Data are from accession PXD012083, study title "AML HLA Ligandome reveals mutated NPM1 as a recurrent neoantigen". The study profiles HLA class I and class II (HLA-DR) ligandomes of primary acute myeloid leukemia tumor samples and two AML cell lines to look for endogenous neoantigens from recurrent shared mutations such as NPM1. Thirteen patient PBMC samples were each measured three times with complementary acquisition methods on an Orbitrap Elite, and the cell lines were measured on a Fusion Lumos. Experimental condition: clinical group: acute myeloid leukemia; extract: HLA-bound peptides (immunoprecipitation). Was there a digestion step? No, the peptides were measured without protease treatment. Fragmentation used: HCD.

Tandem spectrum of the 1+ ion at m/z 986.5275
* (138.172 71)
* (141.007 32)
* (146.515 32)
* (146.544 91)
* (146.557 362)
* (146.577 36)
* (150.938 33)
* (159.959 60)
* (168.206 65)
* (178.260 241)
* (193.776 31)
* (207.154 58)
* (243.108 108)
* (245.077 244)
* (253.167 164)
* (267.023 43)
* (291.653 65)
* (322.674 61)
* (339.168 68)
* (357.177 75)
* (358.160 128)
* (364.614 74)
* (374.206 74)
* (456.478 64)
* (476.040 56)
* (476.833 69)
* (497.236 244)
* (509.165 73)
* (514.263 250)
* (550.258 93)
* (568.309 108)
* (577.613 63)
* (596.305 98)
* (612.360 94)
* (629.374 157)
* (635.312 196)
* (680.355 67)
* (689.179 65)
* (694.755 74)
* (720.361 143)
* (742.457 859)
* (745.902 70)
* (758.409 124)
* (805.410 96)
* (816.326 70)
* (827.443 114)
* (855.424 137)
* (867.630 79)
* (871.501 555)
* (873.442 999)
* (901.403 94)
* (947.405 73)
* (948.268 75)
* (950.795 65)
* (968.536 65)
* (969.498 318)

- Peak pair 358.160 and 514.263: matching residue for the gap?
  Delta = 156.103; match: arginine (R) (residue mass 156.101).

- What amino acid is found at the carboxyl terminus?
  Leucine or isoleucine [L/I].

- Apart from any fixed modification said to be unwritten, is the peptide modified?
  No modifications to list.

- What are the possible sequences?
  DELRVNQL (confidence 99%)

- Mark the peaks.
  245.077 → b2
358.160 → b3
374.206 → y3
497.236 → b4-NH3
514.263 → b4
596.305 → b5-NH3
629.374 → y5
742.457 → y6
827.443 → a7
855.424 → b7
871.501 → y7
969.498 → precursor-NH3

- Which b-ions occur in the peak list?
  b2, b3, b4 and b7.

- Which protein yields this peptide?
  GDP-Man:Man(3)GlcNAc(2)-PP-Dol alpha-1,2-mannosyltransferase (ALG11, Q2TAA5), residues 350 to 357.